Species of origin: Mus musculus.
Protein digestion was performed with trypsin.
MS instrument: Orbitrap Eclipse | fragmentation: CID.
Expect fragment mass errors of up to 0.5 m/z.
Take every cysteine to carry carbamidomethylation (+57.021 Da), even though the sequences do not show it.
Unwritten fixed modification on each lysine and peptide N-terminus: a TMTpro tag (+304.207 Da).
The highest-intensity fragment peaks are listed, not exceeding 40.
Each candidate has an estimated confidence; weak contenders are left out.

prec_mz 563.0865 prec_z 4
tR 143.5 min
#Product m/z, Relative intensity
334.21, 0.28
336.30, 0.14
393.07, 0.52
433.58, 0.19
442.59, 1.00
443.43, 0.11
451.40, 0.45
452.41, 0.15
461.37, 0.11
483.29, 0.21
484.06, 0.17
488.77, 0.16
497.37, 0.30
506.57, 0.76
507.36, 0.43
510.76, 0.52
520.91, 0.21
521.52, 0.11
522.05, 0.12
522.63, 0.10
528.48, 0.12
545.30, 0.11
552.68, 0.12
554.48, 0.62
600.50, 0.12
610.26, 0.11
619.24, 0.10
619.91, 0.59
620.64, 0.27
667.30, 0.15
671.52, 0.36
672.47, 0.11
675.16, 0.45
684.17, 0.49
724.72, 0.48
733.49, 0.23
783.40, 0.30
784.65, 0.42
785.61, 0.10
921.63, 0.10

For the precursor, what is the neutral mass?
That works out to 2248.317 Da: (m/z − 1.00728) × 4.

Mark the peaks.
- a1 or y3²⁺, 334.21
- y5²⁺ or b6²⁺, 442.59
- y1, 451.40
- y1+i, 452.41
- y6²⁺ or b7²⁺, 506.57
- y3, 667.30
- b4, 671.52
- b4+i, 672.47
- b10-H2O²⁺ or y9-H2O²⁺, 675.16
- y9²⁺ or b10²⁺, 684.17
- y10²⁺, 733.49
- b5, 784.65
- b5+i, 785.61

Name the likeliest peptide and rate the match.
- GLPVLVELLQSETDK (confidence 99%)

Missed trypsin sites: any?
No.

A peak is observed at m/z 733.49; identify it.
m/z 733.49 represents y10²⁺, namely the last 10 residues (VELLQSETDK), charge 2+.